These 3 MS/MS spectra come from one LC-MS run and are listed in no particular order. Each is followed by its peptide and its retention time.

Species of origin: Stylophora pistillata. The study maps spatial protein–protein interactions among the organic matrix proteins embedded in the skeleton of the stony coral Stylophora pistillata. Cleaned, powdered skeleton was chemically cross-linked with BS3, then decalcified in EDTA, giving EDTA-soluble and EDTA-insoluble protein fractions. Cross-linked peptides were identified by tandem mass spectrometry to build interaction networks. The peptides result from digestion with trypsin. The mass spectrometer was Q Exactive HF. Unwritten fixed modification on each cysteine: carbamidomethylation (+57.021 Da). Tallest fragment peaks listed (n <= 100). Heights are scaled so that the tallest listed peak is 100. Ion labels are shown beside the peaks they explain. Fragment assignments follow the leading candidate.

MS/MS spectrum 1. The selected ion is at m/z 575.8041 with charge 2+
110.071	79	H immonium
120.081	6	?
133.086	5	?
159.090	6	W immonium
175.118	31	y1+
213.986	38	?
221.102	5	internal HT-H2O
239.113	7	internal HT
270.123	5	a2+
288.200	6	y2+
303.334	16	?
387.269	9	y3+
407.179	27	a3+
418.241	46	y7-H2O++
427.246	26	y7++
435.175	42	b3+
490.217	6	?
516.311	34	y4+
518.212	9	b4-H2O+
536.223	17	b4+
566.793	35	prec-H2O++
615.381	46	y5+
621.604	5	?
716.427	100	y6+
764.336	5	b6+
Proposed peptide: [Gln->pyro-Glu]-QWHTVEVIR (very strong)
Recorded at 92.7 min

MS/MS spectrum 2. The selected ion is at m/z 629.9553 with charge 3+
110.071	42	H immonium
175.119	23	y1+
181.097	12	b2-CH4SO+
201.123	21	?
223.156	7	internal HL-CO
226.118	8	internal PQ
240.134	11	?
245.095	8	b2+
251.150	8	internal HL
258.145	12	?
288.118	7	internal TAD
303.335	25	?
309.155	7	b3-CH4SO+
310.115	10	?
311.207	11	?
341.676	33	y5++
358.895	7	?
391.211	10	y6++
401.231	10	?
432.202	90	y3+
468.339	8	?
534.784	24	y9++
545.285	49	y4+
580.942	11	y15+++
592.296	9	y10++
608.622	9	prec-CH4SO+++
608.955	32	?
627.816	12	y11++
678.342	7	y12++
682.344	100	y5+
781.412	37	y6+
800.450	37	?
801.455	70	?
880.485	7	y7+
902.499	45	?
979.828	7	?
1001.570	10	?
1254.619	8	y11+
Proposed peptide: M[Oxidation]PQCTADTSVVHLPCR (very strong)
Recorded at 71.1 min

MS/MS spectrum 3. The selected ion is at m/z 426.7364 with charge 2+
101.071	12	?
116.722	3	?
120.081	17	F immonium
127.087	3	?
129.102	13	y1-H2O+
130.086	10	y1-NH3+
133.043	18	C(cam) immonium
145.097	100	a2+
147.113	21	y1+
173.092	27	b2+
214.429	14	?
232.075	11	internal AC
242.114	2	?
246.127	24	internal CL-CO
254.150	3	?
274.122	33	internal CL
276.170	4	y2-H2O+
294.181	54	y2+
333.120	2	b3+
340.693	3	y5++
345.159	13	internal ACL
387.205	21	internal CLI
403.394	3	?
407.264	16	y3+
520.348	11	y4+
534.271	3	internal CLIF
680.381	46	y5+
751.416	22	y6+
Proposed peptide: TACLIFK (very strong)
Recorded at 81.0 min